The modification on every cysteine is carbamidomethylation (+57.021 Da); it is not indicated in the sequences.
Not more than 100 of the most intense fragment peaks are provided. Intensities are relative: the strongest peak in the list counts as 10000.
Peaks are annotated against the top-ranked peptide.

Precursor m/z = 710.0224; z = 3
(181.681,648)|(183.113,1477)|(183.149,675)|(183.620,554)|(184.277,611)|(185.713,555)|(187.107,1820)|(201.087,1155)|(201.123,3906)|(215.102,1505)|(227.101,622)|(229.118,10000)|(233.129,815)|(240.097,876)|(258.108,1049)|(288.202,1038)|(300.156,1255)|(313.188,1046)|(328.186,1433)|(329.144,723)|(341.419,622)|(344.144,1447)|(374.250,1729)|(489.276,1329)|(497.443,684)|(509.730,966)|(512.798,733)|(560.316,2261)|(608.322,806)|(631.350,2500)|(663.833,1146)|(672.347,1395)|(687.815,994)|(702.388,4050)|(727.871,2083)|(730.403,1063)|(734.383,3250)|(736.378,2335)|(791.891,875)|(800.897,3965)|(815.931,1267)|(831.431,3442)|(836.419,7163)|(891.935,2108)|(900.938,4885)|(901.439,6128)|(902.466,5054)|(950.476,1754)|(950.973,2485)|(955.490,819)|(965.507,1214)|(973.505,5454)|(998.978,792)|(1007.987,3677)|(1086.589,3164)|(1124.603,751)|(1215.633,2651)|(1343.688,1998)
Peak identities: y3 at 374.250 | y4 at 489.276 | y5 at 560.316 | y6 at 631.350 | y7 at 702.388 | y8 at 831.431 | y9 at 902.466 | y10 at 973.505 | y11 at 1086.589 | y12 at 1215.633 | y12(2+) at 608.322 | y13 at 1343.688 | y13(2+) at 672.347 | y14(2+) at 736.378 | y15(2+) at 800.897 | y16(2+) at 836.419 | y17(2+) at 900.938 | y18(2+) at 950.476 | y19(2+) at 1007.987 | b2 at 229.118 | b3 at 328.186 | y10-H2O at 955.490 | y13-NH3(2+) at 663.833 | y14-NH3(2+) at 727.871 | y15-H2O(2+) at 791.891 | y17-H2O(2+) at 891.935 | y19-H2O(2+) at 998.978 | a2 at 201.123 | DV-CO internal at 187.107 | EA internal at 201.087 | DV internal at 215.102 | EQ-H2O internal at 240.097 | EQ internal at 258.108 | VEA internal at 300.156 | AEQ internal at 329.144 | DVE internal at 344.144 | y17(2+) M+1 at 901.439 | y18(2+) M+1 at 950.973
Match: IDVEAEQQELAAEAAADRAK [high]
Calculated monoisotopic mass: 2127.0444 Da; Precursor error: +0.5 ppm; Cleavages seen: 17 of 19; Precursor neutral mass: 2127.045 Da

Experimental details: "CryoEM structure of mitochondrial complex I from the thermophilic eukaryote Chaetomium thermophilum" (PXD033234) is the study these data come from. This sample is of Thermochaetoides thermophila origin. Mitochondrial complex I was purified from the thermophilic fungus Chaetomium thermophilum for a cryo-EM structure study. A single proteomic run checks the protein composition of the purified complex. The sample: material: purified mitochondrial complex I. Cleaved with trypsin. Run on Orbitrap Fusion Lumos, fragmented with HCD.